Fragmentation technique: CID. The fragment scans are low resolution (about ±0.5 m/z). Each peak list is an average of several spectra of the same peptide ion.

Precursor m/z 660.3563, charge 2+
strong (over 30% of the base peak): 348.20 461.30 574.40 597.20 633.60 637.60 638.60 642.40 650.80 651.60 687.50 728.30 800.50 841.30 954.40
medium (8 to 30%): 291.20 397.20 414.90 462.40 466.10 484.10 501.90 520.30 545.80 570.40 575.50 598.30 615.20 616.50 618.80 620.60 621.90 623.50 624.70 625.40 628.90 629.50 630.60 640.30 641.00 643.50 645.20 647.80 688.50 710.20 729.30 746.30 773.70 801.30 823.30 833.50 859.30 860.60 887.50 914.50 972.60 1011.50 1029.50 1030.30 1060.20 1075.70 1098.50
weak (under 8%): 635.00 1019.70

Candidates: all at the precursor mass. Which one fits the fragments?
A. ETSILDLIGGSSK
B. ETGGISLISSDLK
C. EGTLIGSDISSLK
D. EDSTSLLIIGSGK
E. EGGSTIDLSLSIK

The answer is D, EDSTSLLIIGSGK. Matching the b and y ions to the spectrum gives 2 for A, 3 for B, 2 for C, 14 for D and 3 for E.

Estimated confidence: 99%
Interpreted peaks: 291.20 y3 | 348.20 y4 | 461.30 y5 | 574.40 y6 | 687.50 y7 | 800.50 y8 | 887.50 y9 | 1075.70 y11 | 520.30 b5 | 746.30 b7 | 972.60 b9 | 1029.50 b10 | 615.20 b6-H2O | 1011.50 b10-H2O | 1098.50 b11-H2O | 651.60 prec-H2O^2+ | 462.40 y5 M+1 | 575.50 y6 M+1 | 688.50 y7 M+1 | 1030.30 b10 M+1